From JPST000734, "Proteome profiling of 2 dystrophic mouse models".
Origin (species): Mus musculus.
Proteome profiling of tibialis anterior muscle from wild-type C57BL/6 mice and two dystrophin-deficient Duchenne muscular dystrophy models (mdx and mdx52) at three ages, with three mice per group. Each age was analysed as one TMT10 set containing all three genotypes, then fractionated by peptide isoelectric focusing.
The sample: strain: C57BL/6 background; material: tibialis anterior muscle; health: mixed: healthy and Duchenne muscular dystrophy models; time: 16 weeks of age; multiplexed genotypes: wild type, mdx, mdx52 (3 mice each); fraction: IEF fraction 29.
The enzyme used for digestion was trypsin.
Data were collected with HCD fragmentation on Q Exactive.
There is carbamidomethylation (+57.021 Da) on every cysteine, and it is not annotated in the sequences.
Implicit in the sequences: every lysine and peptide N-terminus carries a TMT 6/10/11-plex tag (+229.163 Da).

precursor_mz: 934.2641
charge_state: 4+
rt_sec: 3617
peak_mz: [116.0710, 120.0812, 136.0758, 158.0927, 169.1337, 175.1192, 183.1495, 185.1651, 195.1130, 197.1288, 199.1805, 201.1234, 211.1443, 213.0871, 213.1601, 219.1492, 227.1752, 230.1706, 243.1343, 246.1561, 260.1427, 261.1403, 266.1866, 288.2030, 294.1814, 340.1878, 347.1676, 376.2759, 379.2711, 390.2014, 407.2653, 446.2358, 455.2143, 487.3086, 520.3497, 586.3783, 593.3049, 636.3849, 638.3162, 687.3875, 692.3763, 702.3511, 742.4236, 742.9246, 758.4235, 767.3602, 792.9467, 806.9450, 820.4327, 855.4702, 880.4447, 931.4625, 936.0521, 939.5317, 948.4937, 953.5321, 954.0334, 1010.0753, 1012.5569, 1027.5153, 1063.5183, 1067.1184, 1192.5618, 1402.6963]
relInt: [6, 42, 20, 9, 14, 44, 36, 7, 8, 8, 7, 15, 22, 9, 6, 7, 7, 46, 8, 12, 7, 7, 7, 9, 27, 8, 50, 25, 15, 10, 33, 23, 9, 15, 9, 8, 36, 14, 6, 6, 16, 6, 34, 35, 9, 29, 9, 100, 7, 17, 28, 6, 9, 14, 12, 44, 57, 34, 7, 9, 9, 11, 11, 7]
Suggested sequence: CFTELFVKEPPVLIVTPLEDQQVFVGDR
Confidence: 0.99
Modifications: only the fixed ones
Formula: C167[13C]8H275N37[15N]2O48S
Matched intensity: 82%
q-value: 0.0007
Source protein: Myosin-binding protein C, fast-type (Mybpc2, Q5XKE0)
Residues: 330-357
Species: Mus musculus
Precursor neutral mass: 3733.027 Da
Assignments: 806.9450 b9^2; 954.0334 b12^2 iso1; 347.1676 y3; 230.1706 intact tag; 953.5321 b12^2; 175.1192 y1; 120.0812 imm. F; 593.3049 y5; 183.1495 int(PL-CO); 742.9246 b8^2 iso1; 1010.0753 b13^2; 742.4236 b8^2; 407.2653 int(PPVL); 767.3602 b4; 880.4447 b5; 294.1814 int(PPV); 446.2358 y4; 211.1443 int(PL); 855.4702 b10^2; 692.3763 y6; 487.3086 int(KE); 201.1234 int(VT); 169.1337 int(PV-CO); 948.4937 y8; 1192.5618 y10; 390.2014 b1; 1027.5153 b6; 158.0927 y1-NH3; 455.2143 int(PLED); 520.3497 int(PPVLI); 1063.5183 y9; 243.1343 int(EL); 195.1130 int(PP); 197.1288 int(PV); 586.3783 int(VKE); 340.1878 int(PLE); 1402.6963 y12; 199.1805 int(LI-CO); 227.1752 int(LI); 820.4327 y7; 185.1651 int(VL-CO); 931.4625 y8-NH3; 213.1601 int(VL); 638.3162 b3